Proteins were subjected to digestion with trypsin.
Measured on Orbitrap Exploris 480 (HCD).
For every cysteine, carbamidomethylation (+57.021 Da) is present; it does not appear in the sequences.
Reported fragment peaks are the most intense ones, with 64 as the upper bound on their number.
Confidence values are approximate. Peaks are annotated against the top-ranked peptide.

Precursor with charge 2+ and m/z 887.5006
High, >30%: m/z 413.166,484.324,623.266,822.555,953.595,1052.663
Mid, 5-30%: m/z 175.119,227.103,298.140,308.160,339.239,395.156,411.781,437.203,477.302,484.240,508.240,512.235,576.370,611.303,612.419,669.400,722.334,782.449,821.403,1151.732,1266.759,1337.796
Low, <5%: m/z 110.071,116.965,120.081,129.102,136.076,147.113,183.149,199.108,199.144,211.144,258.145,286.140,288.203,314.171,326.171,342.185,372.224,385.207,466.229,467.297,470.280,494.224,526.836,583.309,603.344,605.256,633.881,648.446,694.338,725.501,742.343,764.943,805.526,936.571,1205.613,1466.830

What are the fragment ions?
y1 +R at 175.119, y2 +I at 288.203, y4 +PV at 484.324, y5 +K at 612.419, y6 +L at 725.501, y7 +P at 822.555, y8 +M at 953.595, y8++ at 477.302, y9 +V at 1052.663, y9++ at 526.836, y10 +V at 1151.732, y10++ at 576.370, y11 +D at 1266.759, y11++ at 633.881, y12 +A at 1337.796, y12++ at 669.400, y13 +E at 1466.830, y14++ +P at 782.449, b3 +(-17.03)-QVP at 308.160, b4 +E at 437.203, b5 +A at 508.240, b6 +D at 623.266, b7 +V at 722.334, b8 +V at 821.403, y4-NH3 at 467.297, y7-NH3 at 805.526, y8-NH3 at 936.571, b6-H2O at 605.256, a7 at 694.338, int(PL-CO) at 183.149, int(PE-CO) at 199.108, int(VV) at 199.144, int(PL) at 211.144, int(PE) at 227.103, int(ADV) at 286.140, int(PEA) at 298.140, int(DVV) at 314.171, int(VPE) at 326.171, int(PLK) at 339.239, int(MPL) at 342.185, int(ADVV) at 385.207, int(PEAD) at 413.166, int(MPLK) at 470.280, int(PEADV) at 512.235, int(PEADVV) at 611.303, int(PLKPVI) at 648.446

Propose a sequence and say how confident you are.
(-17.03)-QVPEADVVMPLKPVIR
Confidence: very high

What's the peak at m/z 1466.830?
The signal at m/z 1466.830 is annotated y13: the last 13 residues (EADVVMPLKPVIR), charge 1+.

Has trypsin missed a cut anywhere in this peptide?
The peptide contains none.

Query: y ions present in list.
y1, y2, y4, y5, y6, y7, y8, y9, y10, y11, y12, y13 and y14.

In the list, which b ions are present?
b3, b4, b5, b6, b7 and b8.